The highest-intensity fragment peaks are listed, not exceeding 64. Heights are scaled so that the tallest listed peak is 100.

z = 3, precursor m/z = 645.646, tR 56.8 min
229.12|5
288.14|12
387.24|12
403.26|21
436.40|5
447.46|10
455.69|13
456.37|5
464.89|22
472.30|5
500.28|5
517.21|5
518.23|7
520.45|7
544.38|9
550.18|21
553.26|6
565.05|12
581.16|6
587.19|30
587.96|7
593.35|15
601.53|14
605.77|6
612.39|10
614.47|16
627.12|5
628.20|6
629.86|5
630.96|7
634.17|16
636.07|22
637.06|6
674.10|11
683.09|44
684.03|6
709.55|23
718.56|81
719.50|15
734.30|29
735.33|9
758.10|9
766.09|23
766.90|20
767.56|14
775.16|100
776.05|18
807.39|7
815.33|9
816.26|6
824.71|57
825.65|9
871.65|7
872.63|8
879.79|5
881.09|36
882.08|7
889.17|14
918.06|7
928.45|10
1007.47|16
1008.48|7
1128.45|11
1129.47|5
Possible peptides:
1. TGEVIAHVAEGHSEDIDR [very high, 99%]
Modified residues: none; Elemental formula: C80H127N25O31; Intensity explained: 65%; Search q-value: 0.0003; Source protein: aldehyde dehydrogenase (NAD(+)) (KIW84_043710, A0A9D5APG0); Taxon: Pisum sativum; Stretches of unproven order: T1-G2, A9-E10, S13-E14, I16-D17
Explained peaks: y14(2+) 775.16, y13(2+) 718.56, y15(2+) 824.71, y12(2+) 683.09, b17(2+) 881.09, y6 734.30, b14(2+) or y13-18(2+) 709.55, y8(2+) 464.89, b13-18(2+) 636.07, y15(3+) 550.18, y3 403.26, y11(2+) 614.47, b10 1007.47, y16(2+) 889.17, b12(2+) 601.53, y10(2+) 565.05, b3 288.14, b4 387.24, y10 1128.45, y8 928.45, y6+i 735.33, b15-18(2+) 758.10, y4 518.23, b10+i 1008.48, b8 807.39, b6-18 553.26, y10+i 1129.47, a5 472.30, y7(2+) 436.40

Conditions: The biological material was derived from Lathyrus oleraceus. Conditions of this sample: strain: k-3358 (low responsive); material: root; treatment: non-inoculated control; time: 4 weeks growth; medium: non-sterile soil. The digestion used trypsin. Mass spectrometer: LTQ Orbitrap. Fragmentation method: CID. Fragment m/z values are accurate only to about 0.5.